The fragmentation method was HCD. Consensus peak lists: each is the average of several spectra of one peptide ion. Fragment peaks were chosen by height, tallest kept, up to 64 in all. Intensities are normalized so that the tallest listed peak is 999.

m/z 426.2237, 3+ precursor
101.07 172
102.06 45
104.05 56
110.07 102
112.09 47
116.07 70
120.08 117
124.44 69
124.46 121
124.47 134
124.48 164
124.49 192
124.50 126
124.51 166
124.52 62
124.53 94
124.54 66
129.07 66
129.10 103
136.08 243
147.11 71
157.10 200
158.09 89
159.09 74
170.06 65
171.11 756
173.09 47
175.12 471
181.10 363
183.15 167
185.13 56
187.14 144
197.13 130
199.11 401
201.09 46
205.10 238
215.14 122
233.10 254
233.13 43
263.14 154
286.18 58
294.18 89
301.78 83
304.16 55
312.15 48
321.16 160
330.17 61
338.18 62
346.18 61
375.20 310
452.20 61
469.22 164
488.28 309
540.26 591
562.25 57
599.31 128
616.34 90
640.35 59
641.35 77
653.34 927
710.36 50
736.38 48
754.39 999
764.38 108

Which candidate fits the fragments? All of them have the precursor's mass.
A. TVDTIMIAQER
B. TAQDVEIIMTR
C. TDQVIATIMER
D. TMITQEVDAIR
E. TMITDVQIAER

Choice E, TMITDVQIAER. Matching the b and y ions to the spectrum gives 3 for A, 2 for B, 2 for C, 3 for D and 8 for E.

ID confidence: secure
Fragment matches: 101.07 = imm Q | 102.06 = imm E | 104.05 = imm M | 112.09 = imm R-NH3 | 158.09 = y1-NH3 | 175.12 = y1 | 205.10 = a2 | 233.10 = b2 | 304.16 = y2 | 346.18 = b3 | 375.20 = y3 | 488.28 = y4 | 562.25 = b5 | 599.31 = y5-NH3 | 616.34 = y5